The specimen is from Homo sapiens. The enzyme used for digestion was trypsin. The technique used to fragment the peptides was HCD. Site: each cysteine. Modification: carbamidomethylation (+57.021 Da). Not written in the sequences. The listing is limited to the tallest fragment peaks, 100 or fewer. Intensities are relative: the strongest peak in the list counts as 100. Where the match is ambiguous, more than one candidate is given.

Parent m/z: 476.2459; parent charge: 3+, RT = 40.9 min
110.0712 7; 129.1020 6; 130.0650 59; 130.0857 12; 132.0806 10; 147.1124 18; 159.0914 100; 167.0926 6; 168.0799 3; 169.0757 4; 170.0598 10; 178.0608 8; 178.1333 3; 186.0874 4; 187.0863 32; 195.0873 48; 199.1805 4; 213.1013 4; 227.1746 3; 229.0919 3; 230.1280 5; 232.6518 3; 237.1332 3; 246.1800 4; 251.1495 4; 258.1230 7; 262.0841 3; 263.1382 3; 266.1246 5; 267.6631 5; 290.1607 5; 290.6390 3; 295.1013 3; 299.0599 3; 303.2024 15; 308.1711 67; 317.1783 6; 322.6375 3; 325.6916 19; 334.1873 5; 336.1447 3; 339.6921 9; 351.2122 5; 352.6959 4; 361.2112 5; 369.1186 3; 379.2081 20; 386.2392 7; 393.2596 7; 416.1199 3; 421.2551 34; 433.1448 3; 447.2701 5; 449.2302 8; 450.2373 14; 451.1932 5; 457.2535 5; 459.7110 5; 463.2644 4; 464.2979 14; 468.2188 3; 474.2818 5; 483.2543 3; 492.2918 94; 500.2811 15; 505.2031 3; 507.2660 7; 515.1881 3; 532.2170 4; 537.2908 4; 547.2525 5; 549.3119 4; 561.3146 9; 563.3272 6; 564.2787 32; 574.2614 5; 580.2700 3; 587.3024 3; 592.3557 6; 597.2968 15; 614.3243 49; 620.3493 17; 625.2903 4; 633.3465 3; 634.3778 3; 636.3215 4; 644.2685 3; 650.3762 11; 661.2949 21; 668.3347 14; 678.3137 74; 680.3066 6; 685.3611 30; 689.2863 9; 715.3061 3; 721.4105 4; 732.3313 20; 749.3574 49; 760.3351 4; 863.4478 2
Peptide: GHLIAWANNM[Oxidation]GVK
ID confidence: very high
Could also be: none in contention
Calculated mass: 1425.7187 Da | Mass error: -2.0 ppm | Bonds covered: 12 of 12 | Protein match: Vacuolar protein sorting-associated protein 41 homolog (VPS41, P49754) | Residues: 181-193 | Stretches of unproven order: none
Labelled peaks:
* 110.07 = imm H
* 129.10 = y1-H2O+
* 130.09 = y1-NH3+
* 147.11 = y1+
* 159.09 = imm W
* 167.09 = a2+
* 186.09 = internal AN
* 195.09 = b2+
* 199.18 = internal LI-CO
* 227.17 = internal LI
* 229.09 = internal NN
* 230.13 = internal AW-CO
* 246.18 = y2+
* 251.15 = internal HL
* 258.12 = internal AW
* 262.08 = internal NM[Oxidation]
* 290.16 = b3-H2O+
* 303.20 = y3+
* 308.17 = b3+
* 339.69 = b6++
* 386.24 = y4-CH4SO+
* 393.26 = a4+
* 421.26 = b4+
* 450.24 = y4+
* 459.71 = y8-NH3++
* 464.30 = a5+
* 468.22 = y8++
* 474.28 = b5-H2O+
* 492.29 = b5+
* 500.28 = y5-CH4SO+
* 547.25 = y5-NH3+
* 564.28 = y5+
* 614.32 = y6-CH4SO+
* 661.29 = y6-NH3+
* 678.31 = y6+
* 685.36 = y12++
* 732.33 = y7-NH3+
* 749.36 = y7+
* 863.45 = b8+